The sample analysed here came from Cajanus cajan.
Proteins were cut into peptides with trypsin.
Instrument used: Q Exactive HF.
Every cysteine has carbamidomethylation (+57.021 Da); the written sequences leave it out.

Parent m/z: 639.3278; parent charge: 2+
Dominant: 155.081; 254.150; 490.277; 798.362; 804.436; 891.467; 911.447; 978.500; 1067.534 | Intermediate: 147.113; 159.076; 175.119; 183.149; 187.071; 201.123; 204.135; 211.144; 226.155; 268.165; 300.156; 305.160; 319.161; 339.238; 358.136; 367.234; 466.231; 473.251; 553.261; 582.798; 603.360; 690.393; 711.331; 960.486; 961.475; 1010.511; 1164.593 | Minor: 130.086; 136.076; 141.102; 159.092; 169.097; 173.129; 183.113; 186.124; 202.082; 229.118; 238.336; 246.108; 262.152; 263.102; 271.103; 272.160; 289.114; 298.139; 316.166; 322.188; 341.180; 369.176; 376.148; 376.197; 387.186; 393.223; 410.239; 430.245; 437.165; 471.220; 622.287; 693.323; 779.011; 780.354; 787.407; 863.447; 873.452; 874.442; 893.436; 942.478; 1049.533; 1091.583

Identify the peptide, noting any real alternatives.
DAISSNSIPAFR
Assignment confidence: 99%
Also possible: none found

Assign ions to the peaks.
141.10 → internal PA-CO
159.08 → a2
169.10 → internal PA
173.13 → internal IS-CO
175.12 → y1
183.11 → internal IS-H2O
187.07 → b2
201.12 → internal IS
202.08 → internal SN
271.10 → internal SSN-H2O
272.16 → a3
289.11 → internal SSN
300.16 → b3
305.16 → y2-NH3
316.17 → internal PAF
322.19 → y2
369.18 → b4-H2O
376.15 → internal SSNS
376.20 → y3-NH3
387.19 → b4
393.22 → y3
473.25 → y4-NH3
490.28 → y4
603.36 → y5
690.39 → y6
787.41 → y7-NH3
804.44 → y7
873.45 → y8-H2O
874.44 → y8-NH3
891.47 → y8
960.49 → y9-H2O
961.48 → y9-NH3
978.50 → y9
1091.58 → y10
Probably mixed in: IPGVISASSFDGK [z=2] - y1 147.11, y2 204.14, b2 211.14, b3 268.17, y3 319.16, b4 367.23, y4 466.23, y5 553.26, y7 711.33, y8 798.36, y9 911.45, y10 1010.51, y11 1067.53, y12 1164.59